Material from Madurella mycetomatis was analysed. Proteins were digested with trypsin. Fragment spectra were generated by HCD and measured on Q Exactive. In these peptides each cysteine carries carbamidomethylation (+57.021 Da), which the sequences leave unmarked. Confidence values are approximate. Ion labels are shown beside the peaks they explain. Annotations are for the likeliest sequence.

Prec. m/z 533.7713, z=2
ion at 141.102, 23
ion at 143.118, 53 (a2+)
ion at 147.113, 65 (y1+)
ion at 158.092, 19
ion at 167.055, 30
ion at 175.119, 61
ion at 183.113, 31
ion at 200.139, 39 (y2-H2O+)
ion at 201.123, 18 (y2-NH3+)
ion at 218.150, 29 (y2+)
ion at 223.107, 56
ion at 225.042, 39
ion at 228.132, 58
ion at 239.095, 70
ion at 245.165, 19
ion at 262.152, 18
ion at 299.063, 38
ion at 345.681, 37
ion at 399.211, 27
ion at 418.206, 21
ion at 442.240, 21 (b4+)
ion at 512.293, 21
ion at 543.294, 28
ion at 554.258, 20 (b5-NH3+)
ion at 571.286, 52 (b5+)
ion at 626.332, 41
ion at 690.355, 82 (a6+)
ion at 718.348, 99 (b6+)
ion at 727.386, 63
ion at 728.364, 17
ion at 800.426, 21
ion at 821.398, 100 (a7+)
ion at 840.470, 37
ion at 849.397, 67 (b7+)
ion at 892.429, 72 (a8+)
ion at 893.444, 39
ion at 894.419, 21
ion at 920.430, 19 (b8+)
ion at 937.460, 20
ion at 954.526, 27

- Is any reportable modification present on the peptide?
  No reportable modification.

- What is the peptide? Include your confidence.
  #1 GIDREFMAK: 98%

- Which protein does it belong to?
  Argininosuccinate lyase (MMYC01_202187, A0A175WC19), residues 213 to 221 (not unique: other genes encoding it, 1).

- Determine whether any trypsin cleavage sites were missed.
  1: after R4.

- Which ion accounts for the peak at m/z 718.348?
  m/z 718.348: b6+, the first 6 residues (GIDREF), charge 1+.

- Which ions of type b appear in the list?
  b4, b5, b6, b7 and b8.